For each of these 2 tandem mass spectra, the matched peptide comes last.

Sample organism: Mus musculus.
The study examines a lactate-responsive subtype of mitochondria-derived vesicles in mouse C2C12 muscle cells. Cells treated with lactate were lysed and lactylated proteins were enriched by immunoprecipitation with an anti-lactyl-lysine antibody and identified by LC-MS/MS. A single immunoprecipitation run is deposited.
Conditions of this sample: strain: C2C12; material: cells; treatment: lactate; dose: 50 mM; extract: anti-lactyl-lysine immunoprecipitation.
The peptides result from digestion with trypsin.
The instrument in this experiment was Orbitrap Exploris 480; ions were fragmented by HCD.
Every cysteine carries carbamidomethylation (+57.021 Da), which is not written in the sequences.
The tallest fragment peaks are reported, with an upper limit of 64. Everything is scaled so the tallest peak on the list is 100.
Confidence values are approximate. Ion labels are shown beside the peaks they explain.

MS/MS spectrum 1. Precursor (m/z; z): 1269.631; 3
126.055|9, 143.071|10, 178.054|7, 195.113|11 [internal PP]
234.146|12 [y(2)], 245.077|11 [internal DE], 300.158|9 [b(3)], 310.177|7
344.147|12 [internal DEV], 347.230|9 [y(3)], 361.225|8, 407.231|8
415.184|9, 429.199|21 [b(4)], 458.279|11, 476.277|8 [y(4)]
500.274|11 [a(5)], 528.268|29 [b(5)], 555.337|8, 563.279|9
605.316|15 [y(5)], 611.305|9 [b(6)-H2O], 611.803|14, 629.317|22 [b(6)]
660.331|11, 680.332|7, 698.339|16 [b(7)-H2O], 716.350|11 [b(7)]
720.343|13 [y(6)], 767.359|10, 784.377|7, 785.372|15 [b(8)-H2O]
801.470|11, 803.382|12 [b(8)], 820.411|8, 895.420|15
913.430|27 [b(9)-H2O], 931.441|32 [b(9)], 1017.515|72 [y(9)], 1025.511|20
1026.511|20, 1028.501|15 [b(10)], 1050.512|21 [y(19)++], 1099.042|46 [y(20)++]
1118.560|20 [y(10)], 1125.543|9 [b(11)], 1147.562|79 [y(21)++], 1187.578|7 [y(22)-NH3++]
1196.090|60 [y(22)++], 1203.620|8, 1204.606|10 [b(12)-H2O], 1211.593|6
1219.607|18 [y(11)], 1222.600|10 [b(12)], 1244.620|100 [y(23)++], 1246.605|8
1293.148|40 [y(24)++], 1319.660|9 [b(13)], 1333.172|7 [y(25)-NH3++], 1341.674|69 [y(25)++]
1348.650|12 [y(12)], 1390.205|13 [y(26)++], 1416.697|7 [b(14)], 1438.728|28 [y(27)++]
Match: ALDEVTSSQPPPPPPPPPPTQEAQETTPSLDEELSK, 99%

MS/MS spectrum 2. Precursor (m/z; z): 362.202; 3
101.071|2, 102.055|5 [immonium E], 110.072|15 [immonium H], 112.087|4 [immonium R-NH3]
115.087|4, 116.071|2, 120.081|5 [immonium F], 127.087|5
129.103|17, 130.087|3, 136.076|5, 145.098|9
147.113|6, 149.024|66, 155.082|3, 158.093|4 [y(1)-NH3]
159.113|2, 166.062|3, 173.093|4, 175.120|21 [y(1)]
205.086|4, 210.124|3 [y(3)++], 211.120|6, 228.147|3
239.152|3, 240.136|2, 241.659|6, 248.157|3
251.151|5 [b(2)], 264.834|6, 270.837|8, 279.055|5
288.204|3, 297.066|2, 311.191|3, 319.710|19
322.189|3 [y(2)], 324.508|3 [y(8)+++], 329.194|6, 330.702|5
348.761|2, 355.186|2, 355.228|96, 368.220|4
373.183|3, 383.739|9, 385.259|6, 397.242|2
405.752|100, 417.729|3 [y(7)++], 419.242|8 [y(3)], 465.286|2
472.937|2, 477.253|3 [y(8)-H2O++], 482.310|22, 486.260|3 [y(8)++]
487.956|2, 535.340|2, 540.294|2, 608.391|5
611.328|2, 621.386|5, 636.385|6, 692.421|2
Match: IHTGEKPFR, 90%